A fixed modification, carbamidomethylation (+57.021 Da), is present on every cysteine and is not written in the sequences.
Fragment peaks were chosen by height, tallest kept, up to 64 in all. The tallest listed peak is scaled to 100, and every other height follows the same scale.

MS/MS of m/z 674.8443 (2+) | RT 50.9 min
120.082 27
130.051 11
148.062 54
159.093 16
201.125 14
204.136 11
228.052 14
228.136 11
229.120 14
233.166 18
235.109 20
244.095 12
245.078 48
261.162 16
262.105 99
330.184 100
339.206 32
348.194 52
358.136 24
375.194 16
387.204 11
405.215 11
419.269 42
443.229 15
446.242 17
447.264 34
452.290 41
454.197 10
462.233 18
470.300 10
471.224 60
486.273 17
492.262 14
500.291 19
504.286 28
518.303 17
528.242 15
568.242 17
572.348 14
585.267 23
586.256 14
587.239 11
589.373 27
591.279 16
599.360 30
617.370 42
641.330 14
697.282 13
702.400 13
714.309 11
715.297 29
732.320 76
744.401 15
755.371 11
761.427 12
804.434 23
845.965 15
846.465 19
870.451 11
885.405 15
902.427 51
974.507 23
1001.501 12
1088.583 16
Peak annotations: Imm-F at 120.082, y1-H2O+ at 130.051, y1+ at 148.062, internal-SL at 201.125, internal-LN at 228.136, internal-DL at 229.120, b2+ at 235.109, y2-H2O+ at 244.095, y2-NH3+ at 245.078, y2+ at 262.105, b3-H2O+ at 330.184, b3+ at 348.194, internal-GGQD at 358.136, y3+ at 375.194, a4+ at 419.269, b4+ at 447.264, internal-QDLN at 471.224, b5-H2O+ at 486.273, b5+ at 504.286, a6+ at 589.373, b6-H2O+ at 599.360, b6+ at 617.370, y7-H2O+ at 714.309, y7-NH3+ at 715.297, y7+ at 732.320, y9-NH3+ at 885.405, y9+ at 902.427, b10+ at 974.507, y10+ at 1001.501
Possible peptides:
* FSLVGIGGQDLNE: confident
Modified residues: none; Formula: C59H93N15O21; Theoretical neutral mass: 1347.6670 Da; Error: +5.2 ppm; Bond coverage: 8 of 12

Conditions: Source species: Homo sapiens. Fragmentation used: HCD.